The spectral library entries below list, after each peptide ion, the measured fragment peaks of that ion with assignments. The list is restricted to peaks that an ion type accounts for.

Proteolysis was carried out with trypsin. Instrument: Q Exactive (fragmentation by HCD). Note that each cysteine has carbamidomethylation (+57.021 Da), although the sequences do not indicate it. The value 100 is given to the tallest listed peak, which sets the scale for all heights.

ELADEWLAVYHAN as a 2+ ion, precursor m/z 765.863
110.0715|40 immonium H
136.0754|24 immonium Y
159.0911|34 immonium W
187.0706|33 y2-17
209.1038|25 HA internal
215.1385|100 a2
225.1226|17 b2-18
243.1333|42 b2
245.0762|23 DE internal
296.1606|14 b3-18
300.1555|18 LAD internal
301.1282|37 YH internal
314.1708|9 b3
341.1551|68 y3
372.1660|17 YHA internal
400.1969|18 VYH internal
411.1869|30 b4-18
429.1982|8 b4
431.1537|11 DEW internal
471.2360|23 AVYH internal
487.1991|9 y4-17
504.2190|47 y4
540.2341|12 b5-18
603.2870|18 y5
674.3270|36 y6
726.3071|14 b6-18
770.3897|11 y7-17
787.4041|22 y7
973.4739|27 y8
1102.5314|8 y9
1217.5435|10 y10
Conf.: confident, 99%

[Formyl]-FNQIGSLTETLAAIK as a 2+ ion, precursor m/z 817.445
120.0807|100 immonium F
129.1025|35 y1-18
130.0861|24 y1-17
147.1130|40 y1
148.0756|38 a1
176.0707|24 b1
185.1284|17 LA internal
187.1444|28 LT-28 internal
215.1400|17 LT internal
242.1494|16 QI internal
243.1086|14 NQ internal
260.1961|18 y2
272.1020|16 b2-18
290.1127|91 b2
331.2325|23 y3
400.1607|83 b3-18
401.1487|41 b3-17
402.2712|42 y4
418.1703|92 b3
531.2582|27 b4
616.4063|18 y6
846.4906|31 y8
959.5670|14 y9
1085.6198|14 y11-18
1103.6321|87 y11
1216.7224|15 y12
Conf.: probable, 85%

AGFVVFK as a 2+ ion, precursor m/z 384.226
120.0807|100 immonium F
129.0657|16 b2
129.1023|17 y1-18
130.0862|11 y1-17
147.1125|27 y1
276.1336|8 b3
276.1701|5 y2-18
294.1803|50 y2
304.1650|23 GFV internal
346.2117|6 FVV internal
393.2482|29 y3
492.3166|21 y4
639.3817|11 y5
696.4078|18 y6
Conf.: confident, 99%

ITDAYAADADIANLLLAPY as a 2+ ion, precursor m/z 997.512
141.1025|3 AP-28 internal
169.0967|5 AP internal
182.0803|2 y1
186.0876|2 AN internal
215.1377|2 b2
227.1756|2 LL internal
279.1332|100 y2
282.1793|2 LAP internal
288.1185|2 TDA internal
330.1638|2 b3
341.2197|2 NLL internal
350.1704|10 y3
373.2083|2 a4
401.2032|3 b4
412.2528|2 IANL internal
451.1843|1 TDAY internal
564.2662|2 b5
635.3093|2 b6
688.3397|2 b7-18
821.3571|2 b8
1007.4380|4 b10
1120.5197|3 b11
1305.5844|4 b13
Conf.: confident, 99%